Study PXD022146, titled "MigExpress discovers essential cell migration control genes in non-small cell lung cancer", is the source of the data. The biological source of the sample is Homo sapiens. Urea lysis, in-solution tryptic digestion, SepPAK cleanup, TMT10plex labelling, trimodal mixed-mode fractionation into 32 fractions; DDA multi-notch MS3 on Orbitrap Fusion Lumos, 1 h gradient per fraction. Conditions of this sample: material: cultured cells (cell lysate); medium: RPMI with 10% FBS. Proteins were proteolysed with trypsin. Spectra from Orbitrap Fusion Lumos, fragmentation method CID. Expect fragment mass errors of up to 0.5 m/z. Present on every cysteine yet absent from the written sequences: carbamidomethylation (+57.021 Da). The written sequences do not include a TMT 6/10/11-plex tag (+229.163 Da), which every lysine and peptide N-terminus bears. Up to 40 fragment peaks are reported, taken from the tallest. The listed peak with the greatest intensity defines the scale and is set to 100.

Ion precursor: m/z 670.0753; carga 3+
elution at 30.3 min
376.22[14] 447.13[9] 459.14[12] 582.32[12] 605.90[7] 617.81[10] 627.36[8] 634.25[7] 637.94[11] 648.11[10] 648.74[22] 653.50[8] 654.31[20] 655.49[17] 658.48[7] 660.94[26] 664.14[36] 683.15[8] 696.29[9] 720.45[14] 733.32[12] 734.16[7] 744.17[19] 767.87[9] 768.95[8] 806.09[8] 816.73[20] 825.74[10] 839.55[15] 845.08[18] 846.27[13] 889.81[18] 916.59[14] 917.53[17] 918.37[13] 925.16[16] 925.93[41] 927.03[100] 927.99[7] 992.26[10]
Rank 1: TAAENEFVALKK, 75%; or ATAENEFVALKK, 20%
Measured neutral mass: 2007.204 Da
Fragment matches for the leading candidate:
| m/z | ion |
|---|---|
| 376.22 | y1 |
| 459.14 | y4++ |
| 582.32 | y6++ |
| 664.14 | parent-H2O+++ |
| 733.32 | y2 |
| 734.16 | y2 iso1 |
| 816.73 | b11++ |
| 839.55 | y11++ |
| 845.08 | b6 |
| 917.53 | y4 |
| 992.26 | b7 |